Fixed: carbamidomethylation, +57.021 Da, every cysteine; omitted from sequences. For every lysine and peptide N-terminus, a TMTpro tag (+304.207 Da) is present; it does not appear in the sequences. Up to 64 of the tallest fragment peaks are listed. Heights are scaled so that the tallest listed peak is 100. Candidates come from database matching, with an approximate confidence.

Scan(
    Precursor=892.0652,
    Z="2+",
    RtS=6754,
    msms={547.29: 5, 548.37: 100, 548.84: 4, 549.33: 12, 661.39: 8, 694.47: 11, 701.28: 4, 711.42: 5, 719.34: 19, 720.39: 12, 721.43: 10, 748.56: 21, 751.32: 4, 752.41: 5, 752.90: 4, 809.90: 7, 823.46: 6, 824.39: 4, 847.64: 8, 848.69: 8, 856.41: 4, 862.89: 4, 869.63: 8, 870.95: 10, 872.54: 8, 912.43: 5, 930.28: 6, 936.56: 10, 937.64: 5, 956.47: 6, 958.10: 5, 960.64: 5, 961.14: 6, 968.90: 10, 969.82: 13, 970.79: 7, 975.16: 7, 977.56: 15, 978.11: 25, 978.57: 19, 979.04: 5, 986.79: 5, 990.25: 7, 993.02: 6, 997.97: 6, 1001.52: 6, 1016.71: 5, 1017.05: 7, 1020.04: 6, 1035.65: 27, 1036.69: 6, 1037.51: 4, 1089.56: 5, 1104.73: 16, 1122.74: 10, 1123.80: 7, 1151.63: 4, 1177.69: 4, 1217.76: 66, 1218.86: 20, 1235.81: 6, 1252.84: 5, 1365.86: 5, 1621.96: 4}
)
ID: LLYELVSIPK (confident, 99%)
Modifications: only the fixed ones | Elemental formula: C73[13C]14H145N13[15N]4O21 | Calculated mass: 1782.1152 Da | Share of listed intensity explained: 51% | Observed mass: 1782.116 Da
Marked peaks:
mz,ion
548.37,y2
661.39,y3
694.47,b3
748.56,y4
823.46,b4
824.39,b4 isotope
847.64,y5
936.56,b5
937.64,b5 isotope
960.64,y6
1035.65,b6
1036.69,b6 isotope
1104.73,b7-H2O
1122.74,b7
1123.80,b7 isotope
1217.76,b8-H2O
1218.86,b8-H2O isotope
1235.81,b8
1252.84,y8
1365.86,y9

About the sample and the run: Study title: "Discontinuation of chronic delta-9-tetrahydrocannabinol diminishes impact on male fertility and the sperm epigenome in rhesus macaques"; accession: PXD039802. Organism(s): Macaca mulatta. Recorded for this sample: run type: fraction series; material: seminal fluid; mixed conditions: pre-THC, moderate THC, heavy THC and post-discontinuation samples plus pooled reference. The protease here was trypsin. Spectra were acquired on Orbitrap Fusion. Low-resolution MS/MS; allow 0.5 m/z on fragment masses.